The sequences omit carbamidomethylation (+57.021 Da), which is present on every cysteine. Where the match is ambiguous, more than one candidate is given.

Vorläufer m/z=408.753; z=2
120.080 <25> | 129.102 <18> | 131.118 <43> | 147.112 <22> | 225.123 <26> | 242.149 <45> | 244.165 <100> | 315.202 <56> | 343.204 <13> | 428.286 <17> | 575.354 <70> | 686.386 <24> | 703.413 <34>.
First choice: LQFIAPK
Confidence: 0.99
Modified residues: none | Elemental formula: C40H65N9O9 | Calculated mass: 815.4905 Da | Matched intensity: 89% | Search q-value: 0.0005 | Residues the ladder does not order: none
Peak assignments:
| m/z | ion |
|---|---|
| 120.080 | F immonium |
| 129.102 | y1-H2O |
| 147.112 | y1 |
| 225.123 | b2-NH3 |
| 242.149 | b2 |
| 244.165 | y2 |
| 315.202 | y3 |
| 428.286 | y4 |
| 575.354 | y5 |
| 686.386 | y6-NH3 |
| 703.413 | y6 |

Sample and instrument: Experimental condition: material: biological traces on historical clothing; extract: SDS-PAGE single band, trypsin digest. For digestion, trypsin was used. The instrument in this experiment was Orbitrap Astral.